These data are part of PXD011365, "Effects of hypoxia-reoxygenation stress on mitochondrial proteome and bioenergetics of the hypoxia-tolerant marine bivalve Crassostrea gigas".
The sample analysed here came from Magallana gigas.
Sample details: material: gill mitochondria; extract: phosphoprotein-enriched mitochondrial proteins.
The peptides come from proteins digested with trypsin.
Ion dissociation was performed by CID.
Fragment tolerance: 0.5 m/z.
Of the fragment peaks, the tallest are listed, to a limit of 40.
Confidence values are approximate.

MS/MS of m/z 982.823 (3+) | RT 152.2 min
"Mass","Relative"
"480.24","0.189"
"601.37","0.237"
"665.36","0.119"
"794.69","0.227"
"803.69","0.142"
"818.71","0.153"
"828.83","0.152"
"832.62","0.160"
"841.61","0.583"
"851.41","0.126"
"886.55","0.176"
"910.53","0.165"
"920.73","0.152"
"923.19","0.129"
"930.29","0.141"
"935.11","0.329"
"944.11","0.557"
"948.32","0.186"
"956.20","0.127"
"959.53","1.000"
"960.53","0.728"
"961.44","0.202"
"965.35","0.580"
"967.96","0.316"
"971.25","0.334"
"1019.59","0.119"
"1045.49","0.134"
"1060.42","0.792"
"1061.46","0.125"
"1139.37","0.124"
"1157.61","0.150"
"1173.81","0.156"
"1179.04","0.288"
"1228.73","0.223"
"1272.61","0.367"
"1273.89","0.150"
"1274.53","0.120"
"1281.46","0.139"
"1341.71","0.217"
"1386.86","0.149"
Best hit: SGQISVNELQTALSNGTWTPFNPETVR
ID confidence: 0.90
PTMs: none | Molecular formula: C128H200N36O44 | Theoretical neutral mass: 2945.4519 Da | Matched intensity: 50% | Backbone bonds with an ion: 7 of 26 | Source protein: Programmed cell death protein 6 (CGI_10023297, K1QIZ7) | Protein positions: 38-64 | Order not fixed by the main ion series: S1-I4, S5-T11, A12-L13, S14-W18, P20-N22, P23-V26
Peak assignments: 959.53 y8+, 1060.42 y9+, 960.53 y8+ 13C, 944.11 b18++, 935.11 b18-H2O++, 601.37 y5+, 1341.71 b13+, 480.24 y8++, 886.55 y16-H2O++, 910.53 b9-H2O+, 1173.81 b22++, 1157.61 b11+, 1386.86 b26++, 803.69 y14++, 1281.46 y23++, 1061.46 y9+ 13C